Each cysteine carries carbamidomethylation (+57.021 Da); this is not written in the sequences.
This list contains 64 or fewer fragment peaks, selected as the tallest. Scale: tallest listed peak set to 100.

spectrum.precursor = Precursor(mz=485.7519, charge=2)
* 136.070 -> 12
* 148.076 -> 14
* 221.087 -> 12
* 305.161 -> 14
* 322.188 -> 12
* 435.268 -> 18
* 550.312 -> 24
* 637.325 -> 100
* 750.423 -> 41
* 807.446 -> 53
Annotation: 637.325 = y5, 807.446 = y7, 750.423 = y6, 435.268 = y3, 305.161 = y2-NH3, 322.188 = y2
Top hit: YGLSDLFR, confident, 99%
Precursor mass error: -2.8 ppm
Share of listed intensity explained: 79%
Cleavages seen: 5 of 7
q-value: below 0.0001
Source protein: Organic anion transporter 3 (Slc22a8, O88909)
Taxon: Mus musculus
Residues whose order the peaks leave open: S4-D5, F7-R8

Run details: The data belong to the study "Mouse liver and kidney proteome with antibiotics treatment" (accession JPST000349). organism=Mus musculus. Sample details: material: kidney. The protease here was trypsin. Measured on TripleTOF 5600.